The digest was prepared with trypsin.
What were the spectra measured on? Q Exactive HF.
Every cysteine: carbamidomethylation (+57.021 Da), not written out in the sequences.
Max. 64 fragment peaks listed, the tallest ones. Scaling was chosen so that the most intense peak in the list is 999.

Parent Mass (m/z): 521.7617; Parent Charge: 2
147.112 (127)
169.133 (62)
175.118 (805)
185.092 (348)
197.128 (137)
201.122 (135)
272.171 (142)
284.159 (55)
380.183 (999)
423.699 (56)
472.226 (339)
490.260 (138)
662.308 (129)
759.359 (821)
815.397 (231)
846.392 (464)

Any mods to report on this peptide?
Yes: deamidation on N6.

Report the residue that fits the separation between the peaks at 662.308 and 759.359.
Gap 97.051: proline (P), residue mass 97.053.

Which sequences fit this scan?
{"VPSPGN(deam)DISR": "high, 98%"}

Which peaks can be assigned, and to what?
ion	m/z
a2	169.133
y1	175.118
internal PS	185.092
b2	197.128
internal IS	201.122
b3	284.159
y7++	380.183
y8++	423.699
y9++	472.226
y4	490.260
y6	662.308
y7	759.359
y8	846.392

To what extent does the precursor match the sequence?
Theoretical m/z = 521.7618, thus error = -0.2 ppm.

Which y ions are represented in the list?
y1, y4, y6, y7, y8 and y9.

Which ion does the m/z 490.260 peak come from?
That peak, m/z 490.260, is y4: the last 4 residues (DISR), charge 1+.